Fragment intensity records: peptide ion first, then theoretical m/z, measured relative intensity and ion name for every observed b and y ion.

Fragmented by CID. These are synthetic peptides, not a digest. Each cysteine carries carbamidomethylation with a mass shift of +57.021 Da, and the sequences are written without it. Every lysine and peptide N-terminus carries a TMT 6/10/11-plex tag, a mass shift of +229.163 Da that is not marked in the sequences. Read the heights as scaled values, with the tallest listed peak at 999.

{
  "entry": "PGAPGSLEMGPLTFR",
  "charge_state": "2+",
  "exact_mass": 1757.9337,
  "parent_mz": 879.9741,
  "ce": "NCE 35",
  "msms": [[322.187,10,"y2"],[384.244,232,"b2"],[423.235,10,"y3"],[455.282,444,"b3"],[475.742,10,"y8++"],[536.319,10,"y4"],[552.334,20,"b4"],[604.311,10,"y11++"],[609.356,30,"b5"],[633.372,91,"y5"],[652.837,20,"y12++"],[688.356,20,"y13++"],[690.393,91,"y6"],[696.388,61,"b6"],[716.866,10,"y14++"],[809.472,91,"b7"],[821.434,363,"y7"],[938.514,323,"b8"],[950.476,81,"y8"],[1063.560,61,"y9"],[1069.555,151,"b9"],[1126.576,161,"b10"],[1150.593,61,"y10"],[1207.614,61,"y11"],[1304.667,999,"y12"],[1336.713,50,"b12"],[1375.704,61,"y13"],[1432.725,61,"y14"],[1437.761,30,"b13"],[1584.829,61,"b14"]]
}

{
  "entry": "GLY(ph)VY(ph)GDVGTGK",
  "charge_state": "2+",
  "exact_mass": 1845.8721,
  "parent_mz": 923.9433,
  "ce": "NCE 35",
  "msms": [[287.192,70,"b1"],[376.276,280,"y1"],[400.276,210,"b2"],[433.297,170,"y2"],[534.345,110,"y3"],[591.366,400,"y4"],[602.794,10,"y9++"],[643.305,310,"b3"],[690.435,999,"y5"],[724.309,10,"y10++"],[742.374,150,"b4"],[780.851,20,"y11++"],[805.462,80,"y6"],[862.483,220,"y7"],[985.403,120,"b5"],[1042.425,60,"b6"],[1105.513,100,"y8"],[1157.452,999,"b7"],[1204.581,150,"y9"],[1256.520,410,"b8"],[1313.542,70,"b9"],[1414.589,20,"b10"],[1447.611,110,"y10"],[1471.611,70,"b11"],[1560.695,30,"y11"]]
}

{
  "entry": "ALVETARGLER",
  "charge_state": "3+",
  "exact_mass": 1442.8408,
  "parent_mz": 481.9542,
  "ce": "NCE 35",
  "msms": [[175.119,200,"y1"],[301.207,40,"b1"],[304.162,20,"y2"],[351.206,40,"y6++"],[401.730,749,"y7++"],[414.291,170,"b2"],[417.246,30,"y3"],[466.251,120,"y8++"],[474.267,170,"y4"],[485.798,30,"b7++"],[513.360,220,"b3"],[514.309,110,"b8++"],[515.786,40,"y9++"],[570.851,130,"b9++"],[572.328,90,"y10++"],[635.372,999,"b10++"],[642.402,420,"b4"],[743.450,50,"b5"],[814.487,30,"b6"]]
}

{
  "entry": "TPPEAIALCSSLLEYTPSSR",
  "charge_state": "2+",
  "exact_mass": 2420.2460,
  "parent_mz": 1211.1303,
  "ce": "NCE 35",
  "msms": [[428.271,20,"b2"],[446.236,70,"y4"],[525.323,10,"b3"],[547.283,50,"y5"],[576.798,10,"y10++"],[620.314,10,"y11++"],[654.366,40,"b4"],[700.330,10,"y12++"],[710.347,130,"y6"],[725.403,60,"b5"],[756.872,20,"y13++"],[838.487,60,"b6"],[839.389,90,"y7"],[909.524,80,"b7"],[952.473,50,"y8"],[997.499,20,"y18++"],[1022.608,70,"b8"],[1046.025,999,"y19++"],[1065.557,70,"y9"],[1152.589,30,"y10"],[1182.639,40,"b9"],[1239.622,70,"y11"],[1269.671,10,"b10"],[1356.703,40,"b11"],[1399.652,130,"y12"],[1469.787,20,"b12"],[1512.736,80,"y13"],[1582.871,40,"b13"],[1583.773,230,"y14"],[1696.857,60,"y15"],[1711.914,60,"b14"],[1767.895,90,"y16"],[1874.977,20,"b15"],[1993.990,40,"y18"]]
}

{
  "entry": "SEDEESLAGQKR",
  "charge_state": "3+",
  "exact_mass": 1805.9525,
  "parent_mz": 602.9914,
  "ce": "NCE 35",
  "msms": [[175.119,40,"y1"],[317.202,40,"b1"],[359.232,53,"y4++"],[394.751,80,"y5++"],[446.245,120,"b2"],[451.293,80,"y6++"],[494.809,839,"y7++"],[532.377,13,"y2"],[559.330,466,"y8++"],[561.272,759,"b3"],[623.851,999,"y9++"],[660.435,13,"y3"],[681.365,186,"y10++"],[690.314,240,"b4"],[717.457,80,"y4"],[745.886,120,"y11++"],[788.494,107,"y5"],[816.928,480,"b11++"],[819.357,413,"b5"],[901.578,13,"y6"],[906.389,213,"b6"],[988.610,27,"y7"],[1019.473,53,"b7"],[1090.510,107,"b8"],[1147.532,27,"b9"],[1275.590,13,"b10"]]
}

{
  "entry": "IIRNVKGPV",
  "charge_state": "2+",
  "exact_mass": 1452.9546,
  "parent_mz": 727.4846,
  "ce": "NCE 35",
  "msms": [[315.213,60,"y4++"],[343.254,140,"b1"],[413.279,20,"b5++"],[456.338,80,"b2"],[499.819,50,"y7++"],[556.361,60,"y8++"],[591.908,999,"b6++"],[612.439,230,"b3"],[620.419,799,"b7++"],[629.418,380,"y4"],[668.945,280,"b8++"],[825.551,140,"b5"],[842.530,210,"y6"],[998.631,50,"y7"],[1111.715,120,"y8"],[1182.809,30,"b6"],[1239.830,40,"b7"]]
}

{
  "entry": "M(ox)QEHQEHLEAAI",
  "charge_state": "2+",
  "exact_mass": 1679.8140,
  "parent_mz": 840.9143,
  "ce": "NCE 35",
  "msms": [[583.267,240,"b7++"],[634.307,30,"b3"],[639.809,250,"b8++"],[653.362,40,"y6"],[704.330,589,"b9++"],[739.848,839,"b10++"],[771.366,40,"b4"],[775.367,999,"b11++"],[782.404,20,"y7"],[899.424,30,"b5"],[910.463,10,"y8"],[1028.467,70,"b6"],[1047.522,20,"y9"],[1165.526,30,"b7"]]
}

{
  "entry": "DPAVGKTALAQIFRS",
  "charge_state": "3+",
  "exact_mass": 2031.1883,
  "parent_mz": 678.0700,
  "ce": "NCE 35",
  "msms": [[345.197,260,"b1"],[409.219,20,"y3"],[513.287,50,"b3"],[522.303,20,"y4"],[564.345,50,"b7++"],[599.863,80,"b8++"],[612.355,50,"b4"],[650.362,120,"y5"],[656.405,130,"b9++"],[669.377,30,"b5"],[682.417,20,"y10++"],[691.924,50,"b10++"],[710.927,90,"y11++"],[721.399,40,"y6"],[755.953,120,"b11++"],[760.462,50,"y12++"],[795.980,30,"y13++"],[812.495,50,"b12++"],[834.483,40,"y7"],[844.506,999,"y14++"],[886.030,30,"b13++"],[905.520,30,"y8"],[1006.568,40,"y9"],[1198.720,10,"b8"]]
}

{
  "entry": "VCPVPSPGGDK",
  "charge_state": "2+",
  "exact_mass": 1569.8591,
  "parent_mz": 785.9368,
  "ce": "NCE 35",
  "msms": [[329.239,200,"b1"],[351.703,30,"y5++"],[376.276,440,"y1"],[443.745,20,"y7++"],[489.269,330,"b2"],[491.303,20,"y2"],[493.279,10,"y8++"],[541.806,10,"y9++"],[548.324,40,"y3"],[586.322,80,"b3"],[605.346,40,"y4"],[621.821,80,"y10++"],[685.390,599,"b4"],[702.398,410,"y5"],[789.430,20,"y6"],[869.475,170,"b6"],[886.483,999,"y7"],[985.552,50,"y8"],[1023.549,20,"b8"],[1080.571,10,"b9"],[1082.604,420,"y9"],[1195.598,350,"b10"],[1242.635,200,"y10"]]
}